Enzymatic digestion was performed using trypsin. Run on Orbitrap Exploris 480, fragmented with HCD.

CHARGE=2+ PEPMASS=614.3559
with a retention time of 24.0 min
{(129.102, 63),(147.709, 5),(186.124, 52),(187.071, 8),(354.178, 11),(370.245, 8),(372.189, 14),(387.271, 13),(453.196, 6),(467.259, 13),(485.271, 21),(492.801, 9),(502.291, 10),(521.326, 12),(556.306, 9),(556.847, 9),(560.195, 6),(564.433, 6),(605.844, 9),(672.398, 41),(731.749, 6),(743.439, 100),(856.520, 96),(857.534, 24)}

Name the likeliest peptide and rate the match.
DAGKIAGLDVLR - 99%

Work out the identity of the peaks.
[(186.124, "int GK"), (187.071, "b2"), (354.178, "b4-H2O"), (370.245, "y3-NH3"), (372.189, "b4"), (387.271, "y3"), (467.259, "b5-H2O"), (485.271, "b5"), (502.291, "y4"), (521.326, "y10^2"), (556.306, "b6"), (556.847, "y11^2"), (605.844, "prec-NH3^2"), (672.398, "y6"), (743.439, "y7"), (856.520, "y8")]

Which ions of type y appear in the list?
y3, y4, y6, y7, y8, y10 and y11.

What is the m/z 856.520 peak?
m/z 856.520 is assigned as y8, that is, the last 8 residues (IAGLDVLR), charge 1+.

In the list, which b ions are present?
b2, b4, b5 and b6.

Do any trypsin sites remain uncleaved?
Missed cleavage count: 1; located after K4.